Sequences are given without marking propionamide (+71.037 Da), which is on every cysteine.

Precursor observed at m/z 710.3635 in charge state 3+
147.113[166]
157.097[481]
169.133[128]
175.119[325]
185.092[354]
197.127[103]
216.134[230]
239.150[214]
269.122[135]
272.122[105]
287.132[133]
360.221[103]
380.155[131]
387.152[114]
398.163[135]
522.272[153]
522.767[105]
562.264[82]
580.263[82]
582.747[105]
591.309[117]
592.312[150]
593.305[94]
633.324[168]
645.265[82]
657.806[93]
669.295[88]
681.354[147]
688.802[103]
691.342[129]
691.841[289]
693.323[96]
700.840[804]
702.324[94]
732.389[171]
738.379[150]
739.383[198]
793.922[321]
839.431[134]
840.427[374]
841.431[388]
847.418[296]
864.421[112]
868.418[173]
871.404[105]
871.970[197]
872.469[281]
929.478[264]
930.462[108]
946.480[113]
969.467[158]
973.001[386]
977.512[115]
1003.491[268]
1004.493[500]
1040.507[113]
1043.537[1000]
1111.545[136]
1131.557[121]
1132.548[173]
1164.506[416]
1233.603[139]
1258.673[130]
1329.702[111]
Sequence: SPSN[Deamidated]GVGSLASKPVDVASDNVK (prob. 0.99)
Monoisotopic mass: 2128.0648 Da; Mass error: +1.8 ppm; Share of listed intensity explained: 42%; Bond coverage: 14 of 21; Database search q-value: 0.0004; Protein match: Trimeric intracellular cation channel type B (TMEM38B, Q9NVV0); Species: Homo sapiens
Peak assignments:
ion	m/z
y1	147.113
a2	157.097
b2	185.092
b3	272.122
y3	360.221
b4	387.152
y10^2	522.272
b13^2	592.312
y6	633.324
b8-18	669.295
y21^3	681.354
y7	732.389
y16^2	793.922
y8	847.418
b10	871.404
y18^2	871.970
y18^2+i	872.469
y19^2	929.478
y9	946.480
y20^2	973.001
y10	1043.537
y12	1258.673
y13	1329.702

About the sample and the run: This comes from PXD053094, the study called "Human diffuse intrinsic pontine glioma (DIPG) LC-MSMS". Species of origin: Homo sapiens. Sample details: material: anti-Flag immunoprecipitate from whole-cell lysate; extract: Flag affinity pull-down, SDS-PAGE gel bands. Digestion: trypsin. Fragmentation: HCD; instrument: Q Exactive HF.